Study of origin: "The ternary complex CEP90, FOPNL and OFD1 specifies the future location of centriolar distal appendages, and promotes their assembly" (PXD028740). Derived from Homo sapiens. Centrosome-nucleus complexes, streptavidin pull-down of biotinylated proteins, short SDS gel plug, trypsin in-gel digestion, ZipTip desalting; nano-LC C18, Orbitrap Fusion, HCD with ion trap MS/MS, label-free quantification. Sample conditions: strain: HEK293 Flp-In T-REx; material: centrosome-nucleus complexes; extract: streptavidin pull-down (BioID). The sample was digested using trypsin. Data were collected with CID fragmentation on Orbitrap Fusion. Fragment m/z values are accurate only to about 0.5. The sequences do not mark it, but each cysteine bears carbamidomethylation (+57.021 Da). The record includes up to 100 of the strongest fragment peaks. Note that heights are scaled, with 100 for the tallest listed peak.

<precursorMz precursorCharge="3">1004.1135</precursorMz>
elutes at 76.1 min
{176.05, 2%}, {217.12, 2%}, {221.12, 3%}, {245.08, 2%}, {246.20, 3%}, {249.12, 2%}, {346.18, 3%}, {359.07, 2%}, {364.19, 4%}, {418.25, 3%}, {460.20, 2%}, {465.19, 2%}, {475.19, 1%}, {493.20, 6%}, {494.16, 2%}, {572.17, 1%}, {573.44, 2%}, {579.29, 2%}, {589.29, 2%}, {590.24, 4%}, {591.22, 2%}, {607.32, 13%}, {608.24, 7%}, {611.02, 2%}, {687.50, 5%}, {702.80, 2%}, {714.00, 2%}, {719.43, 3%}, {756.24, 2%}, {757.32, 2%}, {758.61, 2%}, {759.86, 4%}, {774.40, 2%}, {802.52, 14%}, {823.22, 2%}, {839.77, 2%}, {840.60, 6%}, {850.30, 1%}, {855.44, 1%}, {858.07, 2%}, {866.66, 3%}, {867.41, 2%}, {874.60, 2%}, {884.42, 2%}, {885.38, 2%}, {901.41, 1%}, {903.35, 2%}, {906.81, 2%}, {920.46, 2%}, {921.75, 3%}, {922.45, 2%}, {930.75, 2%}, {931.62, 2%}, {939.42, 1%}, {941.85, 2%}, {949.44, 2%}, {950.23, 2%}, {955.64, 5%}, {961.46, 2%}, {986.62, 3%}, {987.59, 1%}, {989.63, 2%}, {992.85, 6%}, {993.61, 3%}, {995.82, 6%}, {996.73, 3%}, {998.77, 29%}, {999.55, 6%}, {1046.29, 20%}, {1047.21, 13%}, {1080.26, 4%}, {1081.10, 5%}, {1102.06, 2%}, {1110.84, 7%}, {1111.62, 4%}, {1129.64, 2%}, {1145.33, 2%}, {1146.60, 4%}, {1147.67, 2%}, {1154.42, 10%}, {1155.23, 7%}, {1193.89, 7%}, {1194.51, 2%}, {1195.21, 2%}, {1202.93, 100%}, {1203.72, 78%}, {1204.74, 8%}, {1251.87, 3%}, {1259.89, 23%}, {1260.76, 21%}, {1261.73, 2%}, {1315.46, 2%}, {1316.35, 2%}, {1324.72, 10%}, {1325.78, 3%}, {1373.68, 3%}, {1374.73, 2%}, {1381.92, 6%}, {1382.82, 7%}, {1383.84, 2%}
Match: FTDENPSETEESEAAGGIGKLEGEDGDVK
ID confidence: 0.99
Lower-ranked matches: none found
Formula: C124H192N32O55 | Calculated monoisotopic mass: 3009.3211 Da | Bond coverage: 13 of 28 | Source protein: Isoform 3 of Ligand-dependent corepressor (LCOR, Q96JN0-3) | Residues: 753-781 | Protein's organism: Homo sapiens | Neutral mass: 3009.319 Da | Specificity: one end was not made by the enzyme | Residues whose order the peaks leave open: F1-T2, S12-A15, G16-E22, G23-D25, G26-D27, V28-K29
Assignments: a2 (221.12); y2 (246.20); b3-H2O (346.18); b3 (364.19); y4 (418.25); b4 (493.20); b4 13C (494.16); b5-NH3 (590.24); b5 (607.32); b5 13C (608.24); y7 (719.43); y24³⁺ (802.52); y18²⁺ (866.66); b8-NH3 (903.35); y20²⁺ (995.82); y21²⁺ (1046.29); y22²⁺ (1110.84); y11-NH3 (1129.64); y23²⁺ (1154.42); y24²⁺ (1202.93); y25²⁺ or y12 (1259.89); y14 (1373.68); y14 13C (1374.73); y27²⁺ (1381.92)